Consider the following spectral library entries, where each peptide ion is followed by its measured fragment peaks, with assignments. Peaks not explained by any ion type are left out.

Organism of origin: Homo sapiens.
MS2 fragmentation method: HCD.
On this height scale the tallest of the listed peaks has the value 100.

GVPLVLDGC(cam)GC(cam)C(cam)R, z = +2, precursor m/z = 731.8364
129.102:19 [a2+]
133.043:4 [Imm-C(cam)]
157.097:5 [b2+]
175.119:9 [y1+]
183.149:70 [internal-PL-CO]
185.165:7 [internal-LV-CO]
211.144:100 [internal-PL]
213.160:5 [internal-LV]
254.149:13 [b3+]
310.212:47 [internal-VPL]
335.149:5 [y2+]
339.238:6 [a4+]
367.234:17 [b4+]
423.298:6 [internal-PLVL]
438.306:7 [a5+]
466.299:6 [b5+]
538.324:10 [internal-PLVLD]
548.722:2 [y9++]
552.202:11 [y4+]
653.788:23 [y11++]
712.230:7 [y5+]
769.253:65 [y6+]
884.280:60 [y7+]
980.341:2 [y8-NH3+]
997.364:76 [y8+]
1096.433:51 [y9+]
1209.519:13 [y10+]
1306.575:11 [y11+]
Certainty: almost certain, 99%